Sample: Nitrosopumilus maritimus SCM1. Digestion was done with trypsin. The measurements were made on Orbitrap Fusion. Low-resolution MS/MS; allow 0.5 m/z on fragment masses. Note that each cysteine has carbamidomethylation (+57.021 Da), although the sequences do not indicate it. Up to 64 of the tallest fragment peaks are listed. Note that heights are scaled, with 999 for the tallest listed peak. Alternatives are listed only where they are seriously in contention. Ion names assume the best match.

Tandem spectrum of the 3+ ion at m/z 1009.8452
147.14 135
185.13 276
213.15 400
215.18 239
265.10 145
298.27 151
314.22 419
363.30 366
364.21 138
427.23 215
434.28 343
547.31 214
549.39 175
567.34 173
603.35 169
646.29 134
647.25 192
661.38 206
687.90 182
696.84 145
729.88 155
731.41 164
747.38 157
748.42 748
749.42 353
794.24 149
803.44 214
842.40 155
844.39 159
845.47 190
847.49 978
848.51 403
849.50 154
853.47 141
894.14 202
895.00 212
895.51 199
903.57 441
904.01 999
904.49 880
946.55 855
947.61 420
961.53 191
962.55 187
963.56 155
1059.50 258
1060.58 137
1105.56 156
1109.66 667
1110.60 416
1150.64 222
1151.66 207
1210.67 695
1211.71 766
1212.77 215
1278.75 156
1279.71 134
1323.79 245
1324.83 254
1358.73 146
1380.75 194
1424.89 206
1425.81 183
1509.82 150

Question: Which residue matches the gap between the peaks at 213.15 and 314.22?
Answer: Taking the difference yields 101.07, in agreement with threonine (T), residue mass 101.05.

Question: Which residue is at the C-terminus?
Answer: K, lysine.

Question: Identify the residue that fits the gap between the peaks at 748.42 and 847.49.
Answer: The distance between the peaks is 99.07, which fits the residue mass of valine (V), 99.07.

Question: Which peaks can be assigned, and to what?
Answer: 147.14 y1, 363.30 y3, 434.28 y4, 547.31 y5, 661.38 y6, 748.42 y7, 847.49 y8, 946.55 y9, 1109.66 y10, 1210.67 y11, 1323.79 y12, 1424.89 y13, 213.15 b2, 314.22 b3, 567.34 b6, 845.47 b8, 1059.50 b10, 731.41 y7-NH3, 904.01 y17-H2O++, 549.39 b6-H2O, 185.13 a2, 749.42 y7 13C, 848.51 y8 13C, 947.61 y9 13C, 1060.58 b10 13C, 1110.60 y10 13C, 1425.81 y13 13C

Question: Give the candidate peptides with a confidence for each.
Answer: VLTPGVYDDVGSTNGQTLTYVVSNLATDK
Assignment confidence: 99%
Could also be: nothing close

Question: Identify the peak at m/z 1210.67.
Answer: The ion at m/z 1210.67 is y11, corresponding to the last 11 residues (TYVVSNLATDK), charge 1+.

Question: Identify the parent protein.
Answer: Fibronectin type III domain protein (Nmar_1047, A9A3L1), residues 489 to 517.